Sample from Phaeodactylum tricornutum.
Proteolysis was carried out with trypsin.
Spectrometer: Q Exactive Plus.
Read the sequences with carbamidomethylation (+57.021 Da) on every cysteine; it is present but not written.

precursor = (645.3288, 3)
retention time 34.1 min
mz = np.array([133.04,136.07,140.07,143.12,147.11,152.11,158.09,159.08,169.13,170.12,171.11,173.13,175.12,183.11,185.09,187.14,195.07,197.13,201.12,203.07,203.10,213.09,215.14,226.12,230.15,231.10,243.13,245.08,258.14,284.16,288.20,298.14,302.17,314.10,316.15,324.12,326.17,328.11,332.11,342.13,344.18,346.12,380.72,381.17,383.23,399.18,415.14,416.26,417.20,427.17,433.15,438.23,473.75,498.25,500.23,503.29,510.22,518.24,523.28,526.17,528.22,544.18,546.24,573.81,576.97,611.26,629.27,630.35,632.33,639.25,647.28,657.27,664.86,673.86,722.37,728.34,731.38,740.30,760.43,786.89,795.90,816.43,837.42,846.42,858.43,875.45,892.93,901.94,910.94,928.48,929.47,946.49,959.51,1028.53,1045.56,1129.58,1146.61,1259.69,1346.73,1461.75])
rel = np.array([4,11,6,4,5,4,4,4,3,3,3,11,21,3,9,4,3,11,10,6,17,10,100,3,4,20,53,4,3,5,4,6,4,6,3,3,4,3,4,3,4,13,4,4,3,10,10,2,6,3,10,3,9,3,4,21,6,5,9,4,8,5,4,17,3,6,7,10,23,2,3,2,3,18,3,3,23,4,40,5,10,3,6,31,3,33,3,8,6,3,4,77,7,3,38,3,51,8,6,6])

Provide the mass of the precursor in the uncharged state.
Multiplying (m/z − 1.00728) by 3 gives a neutral mass of 1932.965 Da.

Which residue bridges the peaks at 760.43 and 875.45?
The gap equals 115.02 and corresponds to aspartate (D), which has a residue mass of 115.03.

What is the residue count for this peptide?
Its length is 17 residues.

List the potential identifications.
LETEDSLTVADKESQIR
Probability correct: 99%

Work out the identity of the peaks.
143.12 int(VA-CO); 158.09 y1-NH3; 171.11 int(VA); 173.13 int(SL-CO); 175.12 y1; 183.11 int(SL-H2O); 201.12 int(SL); 203.07 int(DS); 203.10 int(ET-CO); 213.09 int(ET-H2O); 215.14 a2; 230.15 int(KE-CO); 231.10 int(ET); 243.13 b2; 245.08 int(ED); 258.14 int(KE); 284.16 int(SLT-H2O); 288.20 y2; 298.14 int(DSL-H2O); 302.17 int(SLT); 314.10 int(EDS-H2O); 316.15 int(DSL); 326.17 b3-H2O; 328.11 int(TED-H2O); 332.11 int(EDS); 344.18 b3; 346.12 int(TED); 380.72 y6^2+; 416.26 y3; 417.20 int(DSLT); 433.15 int(TEDS); 438.23 y7^2+; 473.75 y8^2+; 503.29 y4; 523.28 y9^2+; 573.81 y10^2+; 630.35 y11^2+; 632.33 y5; 657.27 b6-H2O; 664.86 y12-H2O^2+; 673.86 y12^2+; 722.37 y13-H2O^2+; 731.38 y13^2+; 760.43 y6; 786.89 y14-H2O^2+; 795.90 y14^2+; 837.42 y15-H2O^2+; 846.42 y15^2+; 858.43 y7-NH3; 875.45 y7; 901.94 y16-H2O^2+; 910.94 y16^2+; 928.48 y8-H2O; 929.47 y8-NH3; 946.49 y8; 1028.53 y9-NH3; 1045.56 y9; 1129.58 y10-NH3; 1146.61 y10; 1259.69 y11; 1346.73 y12; 1461.75 y13

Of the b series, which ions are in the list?
b2 and b3.